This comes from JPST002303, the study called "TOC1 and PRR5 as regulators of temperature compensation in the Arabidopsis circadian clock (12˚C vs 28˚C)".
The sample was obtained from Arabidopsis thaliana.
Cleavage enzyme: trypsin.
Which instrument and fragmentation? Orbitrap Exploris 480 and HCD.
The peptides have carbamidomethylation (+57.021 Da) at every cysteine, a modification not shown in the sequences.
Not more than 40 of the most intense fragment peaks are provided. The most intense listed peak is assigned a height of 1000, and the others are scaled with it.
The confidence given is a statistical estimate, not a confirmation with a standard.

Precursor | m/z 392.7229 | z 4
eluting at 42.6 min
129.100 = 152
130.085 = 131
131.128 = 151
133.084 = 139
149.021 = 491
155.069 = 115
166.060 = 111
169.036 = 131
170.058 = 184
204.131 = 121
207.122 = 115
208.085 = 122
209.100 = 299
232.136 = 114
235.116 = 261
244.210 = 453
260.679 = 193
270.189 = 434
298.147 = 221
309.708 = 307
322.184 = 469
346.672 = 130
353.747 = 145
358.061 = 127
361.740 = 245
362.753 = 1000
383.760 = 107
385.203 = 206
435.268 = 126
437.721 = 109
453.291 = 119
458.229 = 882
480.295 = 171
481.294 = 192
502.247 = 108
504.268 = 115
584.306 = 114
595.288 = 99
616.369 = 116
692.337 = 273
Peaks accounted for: y2+ = 232.136, y4+ = 458.229, y5+ = 595.288, y5++ = 298.147, y6+ = 692.337, y6++ = 346.672, b3+ = 322.184, b4+ = 435.268, y8-H2O++ = 437.721, y9-NH3++ = 502.247
What it could be:
- LAHLLQLSPHPEGR: 0.90
Modifications: none | Mass error: -0.4 ppm | Intensity explained: 28% | Measured neutral mass: 1566.862 Da | Residues the ladder does not order: L1-H3, L5-S8, P11-E12, G13-R14